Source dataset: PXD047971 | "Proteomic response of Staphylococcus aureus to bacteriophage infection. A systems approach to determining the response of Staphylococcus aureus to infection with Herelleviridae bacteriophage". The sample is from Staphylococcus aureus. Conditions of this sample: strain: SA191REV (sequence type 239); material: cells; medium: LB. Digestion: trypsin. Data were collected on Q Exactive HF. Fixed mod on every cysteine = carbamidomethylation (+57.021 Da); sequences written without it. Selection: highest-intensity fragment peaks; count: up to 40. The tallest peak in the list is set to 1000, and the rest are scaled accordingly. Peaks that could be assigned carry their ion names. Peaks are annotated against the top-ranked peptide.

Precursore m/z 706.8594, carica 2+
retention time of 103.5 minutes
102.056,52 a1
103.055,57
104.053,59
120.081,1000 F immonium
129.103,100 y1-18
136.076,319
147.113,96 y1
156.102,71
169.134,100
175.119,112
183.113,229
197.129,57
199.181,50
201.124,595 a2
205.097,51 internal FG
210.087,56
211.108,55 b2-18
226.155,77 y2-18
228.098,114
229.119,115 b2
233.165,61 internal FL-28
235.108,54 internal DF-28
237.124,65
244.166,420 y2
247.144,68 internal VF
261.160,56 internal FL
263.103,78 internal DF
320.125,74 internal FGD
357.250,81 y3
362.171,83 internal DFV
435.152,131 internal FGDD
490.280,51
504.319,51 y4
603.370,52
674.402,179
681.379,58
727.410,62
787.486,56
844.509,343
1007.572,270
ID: EVFGDDFVFLPK (probable, 90%)
Calculated mass: 1411.7024 Da
Precursor error: +1.3 ppm
Bond coverage: 5 of 11
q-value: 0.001
Species: Staphylococcus aureus
Precursor neutral mass: 1411.704 Da
Stretches of unproven order: E1-V2, F3-V8